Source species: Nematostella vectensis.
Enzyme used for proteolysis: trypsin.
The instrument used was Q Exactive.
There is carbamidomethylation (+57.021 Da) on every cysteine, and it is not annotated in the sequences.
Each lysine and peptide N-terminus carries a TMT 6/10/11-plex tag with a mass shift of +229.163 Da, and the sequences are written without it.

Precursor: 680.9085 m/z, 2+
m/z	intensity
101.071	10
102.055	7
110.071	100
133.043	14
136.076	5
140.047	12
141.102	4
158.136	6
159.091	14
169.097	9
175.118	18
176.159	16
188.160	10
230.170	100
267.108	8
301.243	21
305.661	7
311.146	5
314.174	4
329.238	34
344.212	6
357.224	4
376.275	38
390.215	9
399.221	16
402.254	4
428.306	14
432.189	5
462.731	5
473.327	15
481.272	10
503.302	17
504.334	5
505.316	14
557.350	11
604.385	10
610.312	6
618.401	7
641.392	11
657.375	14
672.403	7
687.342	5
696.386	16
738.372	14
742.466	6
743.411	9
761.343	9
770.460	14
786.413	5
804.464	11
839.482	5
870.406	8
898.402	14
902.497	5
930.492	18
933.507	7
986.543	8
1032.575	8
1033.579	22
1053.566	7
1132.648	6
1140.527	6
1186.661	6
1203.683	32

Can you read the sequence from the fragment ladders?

For the precursor at m/z 680.9085 in charge state 2+, the neutral mass is 1359.802 Da.

y-ion ladder, read starting at the C-terminus, from H2O plus a proton (19.018):
y1 376.275: +357.257 = K(+229.16)
y2 505.316: +129.041 = E
y3 618.401: +113.085 = L/I
y 804.464: +186.063 = possibly W, or A + D, or E + G
y 933.507: +129.043 = a mass that would fit E
y 1032.575: +99.068 = V
The whole peptide (MH+) lies 328.23 above the last y ion, matching V with the terminal +229.16

b series (read from the N-terminus; start 1.007, a proton):
b1 329.238: +328.231 = V with the terminal +229.16
b2 428.306: +99.068 = V
b3 557.350: +129.044 = a mass that would fit E
b 743.411: +186.061 = possibly W, or A + D, or E + G
Spacing between the final b ion and MH+ minus water: 599.39 = a gap of unknown composition

Reading, N- to C-terminus: VV[gap 129.044][gap 186.061]LEK (unresolved stretches are given as masses). Read L as L or I.

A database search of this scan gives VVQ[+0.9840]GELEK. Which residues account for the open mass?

129.044 = Q[+0.9840] (calculated 129.043)
186.061 = GE (calculated 186.064)
Its calculated mass is 1359.802 Da, and the precursor gives 1359.802.

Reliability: 99%
Ions assigned: imm(E) = 102.055; cleaved tag = 230.170; a(1) = 301.243; b(1) = 329.238; y(1) = 376.275; b(2) = 428.306; y(2) = 505.316; b(3) = 557.350; y(3) = 618.401; b(5) = 743.411; y(5) = 804.464; y(6) = 933.507; y(7) = 1032.575